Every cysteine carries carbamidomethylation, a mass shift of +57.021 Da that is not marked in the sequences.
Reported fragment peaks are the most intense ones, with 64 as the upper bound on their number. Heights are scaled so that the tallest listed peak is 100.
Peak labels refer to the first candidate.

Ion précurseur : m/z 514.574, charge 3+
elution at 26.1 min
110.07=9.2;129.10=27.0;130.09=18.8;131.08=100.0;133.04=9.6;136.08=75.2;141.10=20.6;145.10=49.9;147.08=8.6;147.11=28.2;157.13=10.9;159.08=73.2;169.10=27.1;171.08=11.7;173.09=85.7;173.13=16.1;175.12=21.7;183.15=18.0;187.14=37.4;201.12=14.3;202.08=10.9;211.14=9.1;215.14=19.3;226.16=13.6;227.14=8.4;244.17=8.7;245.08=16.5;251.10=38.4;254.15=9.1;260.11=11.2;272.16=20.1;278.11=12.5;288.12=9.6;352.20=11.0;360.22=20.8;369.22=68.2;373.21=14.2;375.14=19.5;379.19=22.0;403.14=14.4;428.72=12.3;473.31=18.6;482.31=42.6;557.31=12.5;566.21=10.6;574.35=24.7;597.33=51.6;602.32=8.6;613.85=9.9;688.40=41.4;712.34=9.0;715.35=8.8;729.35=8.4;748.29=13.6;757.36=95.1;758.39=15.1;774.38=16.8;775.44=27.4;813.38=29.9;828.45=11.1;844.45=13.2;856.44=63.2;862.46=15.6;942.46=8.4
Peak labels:
ion	m/z
y1+ +K	147.11
y3+ +NV	360.22
y4+ +L	473.31
y5+ +T	574.35
y6+ +N	688.40
y7+ +S	775.44
y8+ +S	862.46
b2+ +SA	159.08
b3+ +E	288.12
b4+ +D	403.14
b5+ +Y	566.21
y1-H2O+	129.10
y1-NH3+	130.09
y8-H2O+	844.45
a2+	131.08
Y immonium	136.08
Putative IDs:
- SAEDYNSSNTLNVK | confident, 99%
Chemical formula: C63H100N18O27
Theoretical neutral mass: 1540.7005 Da
Intensity explained: 33%
Cleavages seen: 11 of 13
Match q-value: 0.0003
Taxon: Mus musculus
Order not fixed by the main ion series: S1-A2, N12-V13
Further peaks fit a co-eluting peptide: TAVCDIPPR (2+), giving b2+ 173.09, y1+ 175.12, y3+ 369.22, y4+ 482.31, y5+ 597.33, y6+ 757.36, y7+ 856.44

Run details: Species listed for the study: Homo sapiens and Mus musculus. Conditions of this sample: strain: C57BL/6; material: cerebellum; genotype: wild type; extract: whole tissue lysate (8 M urea); method: Orbitrap Exploris 480. Enzymatic digestion was performed using trypsin. Precursor fragmentation: HCD.